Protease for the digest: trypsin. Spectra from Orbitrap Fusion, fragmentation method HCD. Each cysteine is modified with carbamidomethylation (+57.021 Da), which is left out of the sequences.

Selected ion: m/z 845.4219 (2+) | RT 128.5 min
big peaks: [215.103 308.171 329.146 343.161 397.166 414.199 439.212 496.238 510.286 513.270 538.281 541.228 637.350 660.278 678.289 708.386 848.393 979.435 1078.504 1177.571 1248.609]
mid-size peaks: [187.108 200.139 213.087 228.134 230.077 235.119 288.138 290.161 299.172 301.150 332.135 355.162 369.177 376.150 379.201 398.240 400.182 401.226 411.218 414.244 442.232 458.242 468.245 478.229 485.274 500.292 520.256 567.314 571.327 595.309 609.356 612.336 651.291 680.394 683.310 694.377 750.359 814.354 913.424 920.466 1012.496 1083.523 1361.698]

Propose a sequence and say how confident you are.
* VDNLAVVMGLHPDYF, probability 0.99

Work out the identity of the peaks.
187.108 a(2), 200.139 NL-CO internal, 213.087 PD internal, 215.103 b(2), 228.134 NL internal, 230.077 DN internal, 235.119 HP internal, 288.138 VMG internal, 299.172 NLA internal, 301.150 a(3), 308.171 GLH internal, 329.146 b(3), 343.161 DNL internal, 376.150 PDY internal, 398.240 NLAV internal, 414.199 DNLA internal, 439.212 MGLH internal, 442.232 b(4), 485.274 a(5), 496.238 b(5)-NH3, 513.270 b(5), 541.228 y(4), 595.309 b(6)-NH3, 612.336 b(6), 660.278 y(5)-H2O, 678.289 y(5), 694.377 b(7)-NH3, 848.393 y(7), 979.435 y(8), 1078.504 y(9), 1177.571 y(10), 1248.609 y(11), 1361.698 b(13)

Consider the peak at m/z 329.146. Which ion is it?
Identity of m/z 329.146: b(3) - the first 3 residues (VDN), charge 1+.